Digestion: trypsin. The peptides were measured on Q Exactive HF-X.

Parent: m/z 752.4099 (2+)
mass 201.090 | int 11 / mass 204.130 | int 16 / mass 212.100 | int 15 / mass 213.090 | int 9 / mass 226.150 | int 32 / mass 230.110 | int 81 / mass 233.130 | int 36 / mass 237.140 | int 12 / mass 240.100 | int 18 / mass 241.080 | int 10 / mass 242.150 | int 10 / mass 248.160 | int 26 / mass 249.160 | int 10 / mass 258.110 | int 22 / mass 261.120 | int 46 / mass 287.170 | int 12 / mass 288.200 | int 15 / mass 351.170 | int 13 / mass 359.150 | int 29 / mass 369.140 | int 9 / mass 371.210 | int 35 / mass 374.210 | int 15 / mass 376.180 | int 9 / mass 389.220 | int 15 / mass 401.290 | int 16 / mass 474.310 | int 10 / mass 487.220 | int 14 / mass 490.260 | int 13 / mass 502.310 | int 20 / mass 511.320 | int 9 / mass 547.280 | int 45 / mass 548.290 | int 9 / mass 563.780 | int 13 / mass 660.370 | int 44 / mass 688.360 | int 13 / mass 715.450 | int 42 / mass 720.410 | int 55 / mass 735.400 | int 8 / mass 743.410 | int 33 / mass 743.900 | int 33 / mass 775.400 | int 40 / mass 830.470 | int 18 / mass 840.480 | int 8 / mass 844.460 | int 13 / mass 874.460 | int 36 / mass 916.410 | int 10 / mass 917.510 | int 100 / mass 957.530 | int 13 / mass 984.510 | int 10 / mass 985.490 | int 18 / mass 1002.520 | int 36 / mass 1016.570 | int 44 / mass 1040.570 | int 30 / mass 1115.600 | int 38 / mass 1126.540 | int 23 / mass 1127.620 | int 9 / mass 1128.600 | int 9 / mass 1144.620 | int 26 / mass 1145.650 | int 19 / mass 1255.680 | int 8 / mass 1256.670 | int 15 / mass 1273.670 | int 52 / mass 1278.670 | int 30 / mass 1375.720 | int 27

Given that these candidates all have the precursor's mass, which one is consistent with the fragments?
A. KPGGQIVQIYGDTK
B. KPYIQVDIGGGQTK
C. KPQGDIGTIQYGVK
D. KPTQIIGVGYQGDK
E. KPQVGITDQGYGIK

B
Matched b and y ions: 5 for A, 17 for B, 3 for C, 3 for D and 3 for E.

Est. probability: 99%
Fragment assignments:
y(6)	547.280
y(7)	660.370
y(8)	775.400
y(11)	1115.600
y(10)	1002.520
y(9)	874.460
b(3)-H2O	371.210
prec-H2O^2+	743.410
prec-NH3^2+	743.900
y(12)	1278.670
y(13)	1375.720
y(2)	248.160
b(4)	502.310
y(10)-NH3	985.490
b(3)	389.220
PYI internal	374.210
b(12)	1256.670
y(13)^2+	688.360
b(7)	844.460
y(5)	490.260
b(8)	957.530
y(10)-H2O	984.510
a(4)	474.310
b(11)	1128.600